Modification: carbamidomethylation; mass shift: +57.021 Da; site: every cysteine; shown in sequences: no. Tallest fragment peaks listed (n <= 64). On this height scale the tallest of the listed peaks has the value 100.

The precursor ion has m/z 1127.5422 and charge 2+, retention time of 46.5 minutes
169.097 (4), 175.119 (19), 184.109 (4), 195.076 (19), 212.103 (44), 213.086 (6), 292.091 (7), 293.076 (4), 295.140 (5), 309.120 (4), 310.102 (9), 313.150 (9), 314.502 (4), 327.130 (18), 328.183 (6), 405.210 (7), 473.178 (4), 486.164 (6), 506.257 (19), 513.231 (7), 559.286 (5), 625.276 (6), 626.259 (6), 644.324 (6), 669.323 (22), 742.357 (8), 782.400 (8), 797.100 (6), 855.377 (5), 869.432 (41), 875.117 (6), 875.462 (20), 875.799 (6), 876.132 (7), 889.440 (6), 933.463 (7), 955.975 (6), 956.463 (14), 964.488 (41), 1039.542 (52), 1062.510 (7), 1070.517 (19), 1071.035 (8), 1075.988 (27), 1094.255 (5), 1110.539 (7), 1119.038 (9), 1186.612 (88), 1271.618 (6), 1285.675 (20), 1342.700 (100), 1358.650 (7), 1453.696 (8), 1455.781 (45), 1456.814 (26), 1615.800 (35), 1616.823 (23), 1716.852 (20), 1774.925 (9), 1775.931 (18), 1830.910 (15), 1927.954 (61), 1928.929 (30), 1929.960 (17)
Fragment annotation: 175.119 [y1]; 405.210 [y3]; 506.257 [y4]; 669.323 [y5]; 782.400 [y6]; 869.432 [y7]; 1039.542 [y9]; 1186.612 [y10]; 1285.675 [y11]; 1342.700 [y12]; 1455.781 [y13]; 1615.800 [y14]; 1716.852 [y15]; 1830.910 [y16]; 1927.954 [y17]; 964.488 [y17^2]; 1070.517 [y19^2]; 212.103 [b2]; 327.130 [b3]; 955.975 [y17-NH3^2]; 195.076 [b2-NH3]; 309.120 [b3-H2O]; 310.102 [b3-NH3]; 184.109 [a2]; 1119.038 [precursor-NH3^2]; 213.086 [internal PD]; 295.140 [internal PNT-H2O]; 313.150 [internal PNT]; 473.178 [internal PNTC]
Peptide candidates:
#1 NPDPNTCLGVFGLSLYTTER: 99%
Modified residues: only the fixed ones
Elemental formula: C98H152N26O33S
Share of listed intensity explained: 68%
Bond coverage: 17 of 19
From protein: Transformer-2 protein homolog alpha (TRA2A, Q13595)
Residues: 114-133
Measured neutral mass: 2253.070 Da
Order not shown by the fragments: G12-L13, T18-E19

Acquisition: Species: Homo sapiens. Cells lysed in 8 M urea, 50 mM NH4HCO3 and 5 mM IAA; sequential Lys-C/trypsin in-solution digestion; C18 Sep-Pak cleanup; 24 fractions; LC-MS/MS on Q Exactive; Mascot search against Swiss-Prot. The sample: run type: fraction series; strain: Hep3B; material: cells; health: hepatocellular carcinoma; method: Q Exactive, data-dependent LC-MS/MS; fraction: fraction 14. Which fragmentation method? HCD.